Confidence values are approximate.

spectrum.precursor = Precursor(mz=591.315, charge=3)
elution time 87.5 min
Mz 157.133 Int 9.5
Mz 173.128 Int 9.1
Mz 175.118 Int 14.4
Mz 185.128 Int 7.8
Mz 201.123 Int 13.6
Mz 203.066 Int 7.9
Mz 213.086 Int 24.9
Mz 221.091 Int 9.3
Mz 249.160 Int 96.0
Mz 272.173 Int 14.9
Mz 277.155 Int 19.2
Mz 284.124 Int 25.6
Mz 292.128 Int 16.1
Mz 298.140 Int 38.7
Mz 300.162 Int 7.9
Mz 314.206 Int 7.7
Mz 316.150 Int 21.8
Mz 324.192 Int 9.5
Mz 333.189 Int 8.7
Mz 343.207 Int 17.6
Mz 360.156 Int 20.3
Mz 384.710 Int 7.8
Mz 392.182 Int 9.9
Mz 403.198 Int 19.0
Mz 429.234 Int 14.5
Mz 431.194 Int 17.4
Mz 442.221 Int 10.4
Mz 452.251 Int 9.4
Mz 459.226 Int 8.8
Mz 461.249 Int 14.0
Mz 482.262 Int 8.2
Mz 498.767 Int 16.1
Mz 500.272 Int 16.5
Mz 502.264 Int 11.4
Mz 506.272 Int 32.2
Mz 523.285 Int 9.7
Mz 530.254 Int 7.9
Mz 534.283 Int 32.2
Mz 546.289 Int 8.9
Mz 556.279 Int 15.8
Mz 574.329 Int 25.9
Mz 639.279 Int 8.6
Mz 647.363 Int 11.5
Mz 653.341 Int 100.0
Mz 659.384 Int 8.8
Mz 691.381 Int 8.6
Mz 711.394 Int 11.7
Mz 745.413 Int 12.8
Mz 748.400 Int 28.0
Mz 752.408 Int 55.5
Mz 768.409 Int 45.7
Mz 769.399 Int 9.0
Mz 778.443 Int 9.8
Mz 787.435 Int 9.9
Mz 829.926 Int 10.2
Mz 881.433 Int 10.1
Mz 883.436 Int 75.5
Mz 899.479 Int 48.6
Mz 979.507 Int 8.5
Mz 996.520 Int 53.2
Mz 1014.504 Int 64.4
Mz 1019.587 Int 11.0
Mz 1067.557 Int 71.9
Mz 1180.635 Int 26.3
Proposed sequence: LYDSLLALDGHIQSAR (confidence 99%)
Monoisotopic mass: 1770.9264 Da
Intensity explained: 52%
Backbone bonds with an ion: 14 of 15
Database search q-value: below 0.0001
Protein's organism: Homo sapiens
Observed mass: 1770.923 Da
Order not fixed by the main ion series: S14-A15
Peak assignments: [(175.118, "y1"), (333.189, "y3"), (461.249, "y4"), (574.329, "y5"), (711.394, "y6"), (768.409, "y7"), (384.710, "y7 2+"), (883.436, "y8"), (442.221, "y8 2+"), (996.520, "y9"), (498.767, "y9 2+"), (1067.557, "y10"), (534.283, "y10 2+"), (1180.635, "y11"), (647.363, "y12 2+"), (748.400, "y14 2+"), (829.926, "y15 2+"), (277.155, "b2"), (392.182, "b3"), (249.160, "a2"), (157.133, "int. LA-CO"), (173.128, "int. SL-CO"), (185.128, "int. LA"), (201.123, "int. SL"), (203.066, "int. DS"), (298.140, "int. DSL-H2O"), (314.206, "int. SLL"), (316.150, "int. DSL"), (429.234, "int. DSLL")]

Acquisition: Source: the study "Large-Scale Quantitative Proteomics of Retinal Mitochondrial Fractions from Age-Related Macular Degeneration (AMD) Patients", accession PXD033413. The origin of the sample is Homo sapiens. Sample details: material: retinal pigment epithelium, organelle-enriched fraction; clinical group: no AMD (Minnesota Grading System stage 1). The sample was digested using trypsin. Spectrometer: Orbitrap Fusion Lumos.